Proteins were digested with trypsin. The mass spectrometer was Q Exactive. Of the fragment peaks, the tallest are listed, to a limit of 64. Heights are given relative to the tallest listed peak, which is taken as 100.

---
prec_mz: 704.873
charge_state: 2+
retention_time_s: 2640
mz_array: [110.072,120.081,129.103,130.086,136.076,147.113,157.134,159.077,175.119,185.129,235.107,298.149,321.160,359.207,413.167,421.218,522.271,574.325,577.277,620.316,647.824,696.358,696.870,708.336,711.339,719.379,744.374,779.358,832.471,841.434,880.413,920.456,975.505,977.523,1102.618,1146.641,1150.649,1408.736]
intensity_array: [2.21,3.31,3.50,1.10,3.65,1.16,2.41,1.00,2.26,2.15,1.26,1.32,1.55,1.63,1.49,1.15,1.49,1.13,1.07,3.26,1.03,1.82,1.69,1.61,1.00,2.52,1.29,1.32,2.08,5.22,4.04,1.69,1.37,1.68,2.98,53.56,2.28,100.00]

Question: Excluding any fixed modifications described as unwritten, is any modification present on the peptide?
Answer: No, there is none to report.

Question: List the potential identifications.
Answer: FDTGRLVMVTGGR
Est. probability: 0.99

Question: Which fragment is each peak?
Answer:
120.081: imm F
175.119: y(1)
235.107: a(2)
577.277: b(5)
620.316: y(6)
696.358: p-NH3 2+
719.379: y(7)
832.471: y(8)
920.456: b(8)
1146.641: y(11)
1408.736: p

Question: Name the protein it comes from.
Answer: Small ribosomal subunit protein eS4 (RPS42, A0A1D8PCI6), residues 175 to 187 (shared; other genes: 1).

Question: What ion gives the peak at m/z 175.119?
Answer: The peak at m/z 175.119 comes from y(1), that is, the last residue (R), charge 1+.